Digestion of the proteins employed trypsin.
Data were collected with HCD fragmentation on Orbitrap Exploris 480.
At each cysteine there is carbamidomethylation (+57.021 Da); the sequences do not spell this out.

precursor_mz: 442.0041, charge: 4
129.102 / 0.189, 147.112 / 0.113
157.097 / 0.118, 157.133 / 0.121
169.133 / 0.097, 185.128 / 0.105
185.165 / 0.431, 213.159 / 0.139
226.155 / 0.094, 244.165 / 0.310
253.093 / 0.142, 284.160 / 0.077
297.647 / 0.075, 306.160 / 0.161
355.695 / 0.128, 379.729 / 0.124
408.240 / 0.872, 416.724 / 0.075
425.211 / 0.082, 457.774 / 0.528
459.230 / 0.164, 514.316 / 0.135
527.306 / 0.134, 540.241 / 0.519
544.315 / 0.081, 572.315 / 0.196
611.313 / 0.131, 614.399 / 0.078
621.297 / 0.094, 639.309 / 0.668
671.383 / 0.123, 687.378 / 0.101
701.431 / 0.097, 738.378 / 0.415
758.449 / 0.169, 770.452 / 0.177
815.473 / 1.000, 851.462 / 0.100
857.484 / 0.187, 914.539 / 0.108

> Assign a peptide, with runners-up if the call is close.
SSIHDVVLVGGSTRIPK [very high, 99%]

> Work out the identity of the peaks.
815.473: y8
408.240: y8++
639.309: b6
457.774: y9++
540.241: b5
185.165: internal-VL-CO
738.378: b7
244.165: y2
129.102: y1-H2O
758.449: y7
253.093: internal-HD
213.159: internal-VL
514.316: y10++
611.313: a6
379.729: y7++
157.097: internal-VG
147.112: y1
914.539: y9
851.462: b8
701.431: y6
226.155: y2-H2O
621.297: b6-H2O
425.211: b4
614.399: y5

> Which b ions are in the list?
b4, b5, b6, b7 and b8.

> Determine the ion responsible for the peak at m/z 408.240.
Identity of m/z 408.240: y8++ - the last 8 residues (GGSTRIPK), charge 2+.

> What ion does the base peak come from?
m/z 815.473 is identified as y8, representing the last 8 residues (GGSTRIPK), charge 1+.